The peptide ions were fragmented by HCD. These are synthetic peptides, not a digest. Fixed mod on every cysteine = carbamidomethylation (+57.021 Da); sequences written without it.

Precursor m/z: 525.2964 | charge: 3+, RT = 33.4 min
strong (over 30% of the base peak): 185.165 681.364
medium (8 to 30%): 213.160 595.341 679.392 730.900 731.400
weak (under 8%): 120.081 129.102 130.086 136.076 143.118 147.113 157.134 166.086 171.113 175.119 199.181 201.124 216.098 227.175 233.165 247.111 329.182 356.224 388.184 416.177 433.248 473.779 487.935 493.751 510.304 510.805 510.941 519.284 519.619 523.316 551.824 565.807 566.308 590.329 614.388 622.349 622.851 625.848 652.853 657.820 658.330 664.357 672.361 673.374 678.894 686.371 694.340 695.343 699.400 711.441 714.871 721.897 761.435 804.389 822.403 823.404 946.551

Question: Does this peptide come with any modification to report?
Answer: The answer is no.

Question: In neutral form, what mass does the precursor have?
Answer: By the relation M = (m/z − 1.00728) × 3, M is 1572.867 Da.

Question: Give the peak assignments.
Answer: y(13)^2 at 681.364 | a(2) at 185.165 | y(14)^2 M+1 at 731.400 | y(14)^2 at 730.900 | y(11)^2 at 595.341 | b(2) at 213.160 | prec-NH3^3 at 519.619 | internal LL-CO at 199.181 | y(13)-H2O^2 at 672.361 | y(8) at 946.551 | y(6) at 761.435 | y(12)^2 at 652.853 | y(10)^2 at 551.824 | y(8)^2 at 473.779 | internal LL at 227.175 | y(1) at 175.119 | y(14)-H2O^2 at 721.897 | y(9)^2 at 523.316

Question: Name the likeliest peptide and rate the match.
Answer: LVGDSGVGKTCLLVR
Reliability: 99%
Alternatives: none close

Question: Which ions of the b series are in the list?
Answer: b2.

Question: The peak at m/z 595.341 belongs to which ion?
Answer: The identity of the m/z 595.341 peak is y(11)^2: the last 11 residues (SGVGKTCLLVR), charge 2+.

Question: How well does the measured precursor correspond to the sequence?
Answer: The mass error is +1.0 ppm, as the calculated m/z is 525.2959.

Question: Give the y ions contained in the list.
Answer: y1, y6, y8, y9, y10, y11, y12, y13 and y14.